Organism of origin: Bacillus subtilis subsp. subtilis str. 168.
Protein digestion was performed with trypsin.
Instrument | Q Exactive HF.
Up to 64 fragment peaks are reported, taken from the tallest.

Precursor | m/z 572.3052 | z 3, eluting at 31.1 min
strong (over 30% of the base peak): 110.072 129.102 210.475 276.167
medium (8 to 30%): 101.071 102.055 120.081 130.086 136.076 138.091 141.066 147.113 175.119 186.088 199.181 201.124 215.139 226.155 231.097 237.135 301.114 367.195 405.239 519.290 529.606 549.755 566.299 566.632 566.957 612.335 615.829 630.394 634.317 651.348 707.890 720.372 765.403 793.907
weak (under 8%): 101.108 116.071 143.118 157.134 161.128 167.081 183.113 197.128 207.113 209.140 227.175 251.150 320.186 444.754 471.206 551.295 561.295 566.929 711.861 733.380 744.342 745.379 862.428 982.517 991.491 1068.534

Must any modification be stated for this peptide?
No, none.

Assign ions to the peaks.
imm. Q (101.071), a(1) (101.108), imm. E (102.055), y(1) (175.119), b(2) (226.155), y(2) (276.167), y(6)++ (367.195), y(4) (519.290), y(14)+++ (529.606), p-H2O+++ (566.299), p-NH3+++ (566.632), b(6) (612.335), y(5) (634.317), b(13)-NH3++ (711.861), b(13)++ (720.372), y(6) (733.380), y(13)++ (745.379), y(14)++ (793.907), y(7) (862.428), b(9) (982.517)

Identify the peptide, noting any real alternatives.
{"KPSLADIQEVDKDTR": 0.99}